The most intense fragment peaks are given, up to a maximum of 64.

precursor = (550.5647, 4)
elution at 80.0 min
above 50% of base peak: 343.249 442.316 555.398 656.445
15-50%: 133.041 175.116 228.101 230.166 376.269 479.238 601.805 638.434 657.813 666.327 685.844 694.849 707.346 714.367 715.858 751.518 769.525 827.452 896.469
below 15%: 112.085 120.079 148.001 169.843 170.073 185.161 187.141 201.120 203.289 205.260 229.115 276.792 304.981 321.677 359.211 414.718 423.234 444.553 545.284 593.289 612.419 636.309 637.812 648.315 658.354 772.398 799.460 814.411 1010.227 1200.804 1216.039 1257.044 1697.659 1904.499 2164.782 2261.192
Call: [TMT6plex]-IVITIVEEVETRRQER
Est. probability: 0.99
Molecular formula: C92[13C]4H168N27[15N]O30 | Calculated mass: 2198.2586 Da | Share of listed intensity explained: 64% | Backbone bonds with an ion: 9 of 15 | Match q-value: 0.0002 | Source protein: Plectin (Plec, Q9QXS1) | Residues: 3431-3446 | Observed mass: 2198.230 Da | Order not fixed by the main ion series: E8-E10, T11-E15
Labelled peaks: 442.316 b2; 555.398 b3; 656.445 b4; 343.249 b1; 175.116 y1; 715.858 y11^2; 707.346 y11-NH3^2; 657.813 y10-NH3^2; 666.327 y10^2; 638.434 b4-H2O; 769.525 b5; 479.238 y7-NH3^2; 827.452 y6-H2O; 230.166 tag ion; 751.518 b5-H2O; 601.805 y9^2; 772.398 y12^2; 593.289 y9-NH3^2; 201.120 int VE-CO; 414.718 y6-NH3^2; 444.553 y10^3; 814.411 y13-NH3^2; 229.115 int VE; 112.085 R-NH3 immonium; 423.234 y6^2

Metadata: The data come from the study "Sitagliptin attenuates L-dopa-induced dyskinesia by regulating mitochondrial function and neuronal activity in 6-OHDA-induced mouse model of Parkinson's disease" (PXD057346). Organism: Mus musculus. The sample: run type: fraction series; material: striatum; mixed conditions: vehicle + L-dopa and sitagliptin + L-dopa; fraction: fraction 11. Protein digestion was performed with trypsin. MS instrument: Orbitrap Exploris 240 | fragmentation: HCD.